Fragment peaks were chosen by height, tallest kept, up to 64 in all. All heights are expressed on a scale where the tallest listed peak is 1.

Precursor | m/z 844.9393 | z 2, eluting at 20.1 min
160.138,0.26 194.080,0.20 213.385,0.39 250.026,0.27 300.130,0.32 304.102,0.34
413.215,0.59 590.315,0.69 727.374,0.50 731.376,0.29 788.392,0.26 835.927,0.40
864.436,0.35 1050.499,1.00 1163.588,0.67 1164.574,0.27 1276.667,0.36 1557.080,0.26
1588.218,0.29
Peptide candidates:
1. INGQLIGEHHGPTTSK - 99%
Mods: none; Calculated mass: 1687.8642 Da; Error: -0.1 ppm; Share of listed intensity explained: 71%; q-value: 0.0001; Precursor neutral mass: 1687.864 Da; Stretches of unproven order: G3-Q4, G7-E8, G11-K16
Assigned peaks: 590.315: y6; 727.374: y7; 864.436: y8; 1050.499: y10; 1163.588: y11; 1276.667: y12; 731.376: y14^2; 788.392: y15^2; 413.215: b4; 835.927: p-18^2; 300.130: internal-NGQ

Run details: The sample under study is from Maribacter sp. MAR_2009_72. Sample conditions: strain: MAR_2009_72 (DSM 29384); material: cells; medium: HaHa_100V with 0.3 g/L casamino acids; treatment: galactose; dose: 2 g/L; time: harvest at OD600 0.25. Digestion enzyme: trypsin. The spectra come from Q Exactive HF, and fragmentation was by HCD.